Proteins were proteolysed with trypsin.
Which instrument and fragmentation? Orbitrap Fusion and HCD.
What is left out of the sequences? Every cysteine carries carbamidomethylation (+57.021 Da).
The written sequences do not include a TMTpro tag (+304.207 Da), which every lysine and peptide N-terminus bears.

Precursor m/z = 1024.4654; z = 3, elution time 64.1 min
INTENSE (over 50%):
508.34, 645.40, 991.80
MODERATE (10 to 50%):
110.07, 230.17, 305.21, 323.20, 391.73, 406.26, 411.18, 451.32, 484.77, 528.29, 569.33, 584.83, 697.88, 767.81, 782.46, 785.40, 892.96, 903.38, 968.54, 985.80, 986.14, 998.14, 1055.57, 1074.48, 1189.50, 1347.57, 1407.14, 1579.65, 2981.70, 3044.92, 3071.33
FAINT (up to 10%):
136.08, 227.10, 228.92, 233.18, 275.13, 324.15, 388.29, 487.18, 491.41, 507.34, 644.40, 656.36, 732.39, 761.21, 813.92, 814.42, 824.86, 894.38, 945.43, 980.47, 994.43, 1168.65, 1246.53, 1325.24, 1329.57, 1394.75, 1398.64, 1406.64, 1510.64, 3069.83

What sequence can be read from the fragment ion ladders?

The neutral mass is 3070.374 Da for the 3+ precursor at m/z 1024.4654.

We read the y series from the C-terminus, starting from water plus a proton (19.018):
y1 451.32: +432.30 = K(+304.21)
y2 508.34: +57.02 = G
y3 645.40: +137.06 = H
y4 782.46: +137.06 = H
y5 968.54: +186.08 = W
y6 1055.57: +87.03 = S
y7 1168.65: +113.08 = L/I
y9 1394.75: +226.10 = a gap that fits E + P (order open)
Subtract the last y ion from the whole peptide (MH+): 1676.63 = an unresolved gap

b series, N-terminal end first, starting from the mass of a proton (1.007):
b1 406.26: +405.25 = T with the terminal +304.21
b2 569.33: +163.07 = Y
b3 656.36: +87.03 = S
b4 785.40: +129.04 = E
b5 945.43: +160.03 = C(+57.02)
b6 1074.48: +129.05 = E
b7 1189.50: +115.02 = D
b8 1246.53: +57.03 = G
b9 1347.57: +101.04 = T
b10 1510.64: +163.07 = Y

From b 1510.64, y 1394.75 and the neutral mass: 167.00 = S(+79.97)

Result: TYSECEDGTYS(ph)[gap 226.10]LSWHHGK, incomplete where a mass is shown. Each L may be isoleucine.

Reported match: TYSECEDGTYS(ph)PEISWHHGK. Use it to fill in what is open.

226.10 Da is PE, whose residues add up to 226.095.
Total: 3070.367 Da calculated, 3070.374 Da from the precursor.

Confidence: high, 99%
Assignments:
m/z 110.07: immonium H
m/z 136.08: immonium Y
m/z 227.10: internal-PE
m/z 275.13: internal-HH
m/z 305.21: cleaved tag
m/z 323.20: y3++
m/z 324.15: internal-WH
m/z 391.73: y4++
m/z 406.26: b1
m/z 411.18: internal-SWH
m/z 451.32: y1
m/z 484.77: y5++
m/z 508.34: y2
m/z 528.29: y6++
m/z 569.33: b2
m/z 584.83: y7++
m/z 645.40: y3
m/z 656.36: b3
m/z 697.88: y9++
m/z 732.39: y10-H3PO4++
m/z 782.46: y4
m/z 785.40: b4
m/z 813.92: y11-H3PO4++
m/z 814.42: y11-H3PO4++ 13C
m/z 892.96: y13-H3PO4++
m/z 945.43: b5
m/z 968.54: y5
m/z 991.80: parent-H3PO4+++
m/z 1055.57: y6
m/z 1074.48: b6
m/z 1168.65: y7
m/z 1189.50: b7
m/z 1246.53: b8
m/z 1329.57: b9-H2O
m/z 1347.57: b9
m/z 1394.75: y9
m/z 1510.64: b10
m/z 1579.65: b11-H3PO4